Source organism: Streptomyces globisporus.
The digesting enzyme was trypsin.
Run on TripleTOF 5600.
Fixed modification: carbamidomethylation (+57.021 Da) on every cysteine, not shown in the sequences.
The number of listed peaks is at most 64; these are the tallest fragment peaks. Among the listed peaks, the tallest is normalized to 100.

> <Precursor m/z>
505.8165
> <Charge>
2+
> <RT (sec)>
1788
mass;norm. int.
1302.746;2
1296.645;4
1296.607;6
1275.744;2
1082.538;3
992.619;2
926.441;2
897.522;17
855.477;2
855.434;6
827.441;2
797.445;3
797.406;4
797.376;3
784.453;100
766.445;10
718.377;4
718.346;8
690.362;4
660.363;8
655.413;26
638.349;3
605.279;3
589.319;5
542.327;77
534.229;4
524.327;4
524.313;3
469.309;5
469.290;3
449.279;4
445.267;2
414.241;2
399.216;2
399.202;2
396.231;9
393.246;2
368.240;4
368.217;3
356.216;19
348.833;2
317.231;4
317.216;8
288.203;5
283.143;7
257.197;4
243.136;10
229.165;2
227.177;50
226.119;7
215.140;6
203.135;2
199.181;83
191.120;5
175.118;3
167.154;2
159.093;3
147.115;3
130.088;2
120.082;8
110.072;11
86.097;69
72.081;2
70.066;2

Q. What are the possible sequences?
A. LLEIPQGLK [firm, 99%]

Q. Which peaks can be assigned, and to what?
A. y1 = 147.115, y3 = 317.216, y5 = 542.327, y6 = 655.413, y7 = 784.453, y8(2+) = 449.279, b2 = 227.177, b3 = 356.216, b4 = 469.309, y1-NH3 = 130.088, y7-H2O = 766.445, a2 = 199.181, int LE-CO = 215.140, int PQ = 226.119, int LE = 243.136, imm. P = 70.066, imm. L/I = 86.097

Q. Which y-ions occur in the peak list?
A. y1, y3, y5, y6, y7 and y8.

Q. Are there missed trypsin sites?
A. No missed sites.

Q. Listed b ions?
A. b2, b3 and b4.

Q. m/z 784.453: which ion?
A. m/z 784.453 represents y7, namely the last 7 residues (EIPQGLK), charge 1+.